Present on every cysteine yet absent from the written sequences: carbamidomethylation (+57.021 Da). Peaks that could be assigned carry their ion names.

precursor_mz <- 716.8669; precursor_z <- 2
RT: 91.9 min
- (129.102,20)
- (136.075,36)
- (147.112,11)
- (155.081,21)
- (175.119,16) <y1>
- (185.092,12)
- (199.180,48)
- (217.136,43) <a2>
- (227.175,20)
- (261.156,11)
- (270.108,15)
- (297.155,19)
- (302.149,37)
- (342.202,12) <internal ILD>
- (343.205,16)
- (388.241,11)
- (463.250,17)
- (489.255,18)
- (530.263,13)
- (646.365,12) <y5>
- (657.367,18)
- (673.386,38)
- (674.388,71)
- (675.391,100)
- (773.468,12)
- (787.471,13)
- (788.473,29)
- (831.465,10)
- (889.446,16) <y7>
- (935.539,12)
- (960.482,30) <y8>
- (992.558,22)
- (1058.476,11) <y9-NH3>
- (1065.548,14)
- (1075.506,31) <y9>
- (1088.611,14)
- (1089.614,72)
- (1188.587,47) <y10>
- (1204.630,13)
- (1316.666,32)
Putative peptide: MILDANEITAWR
Match confidence: secure
Not ruled out: n/a
Monoisotopic mass: 1431.7180 Da
Precursor error: +0.8 ppm
Backbone bonds with an ion: 6 of 11
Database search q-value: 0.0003
Precursor neutral mass: 1431.719 Da
Stretches of unproven order: M1-I2, N6-E7, I8-W11

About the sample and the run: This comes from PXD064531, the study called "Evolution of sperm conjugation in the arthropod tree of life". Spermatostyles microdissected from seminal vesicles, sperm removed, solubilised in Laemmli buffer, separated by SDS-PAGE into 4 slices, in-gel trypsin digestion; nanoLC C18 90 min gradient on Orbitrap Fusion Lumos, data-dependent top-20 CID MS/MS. Sample conditions: organism: Cuerna striata; material: spermatostyles (pooled from several males); extract: SDS-PAGE gel slice, in-gel tryptic digest; fraction: gel slice 4. The sample was digested using trypsin. Spectra from Orbitrap Fusion Lumos.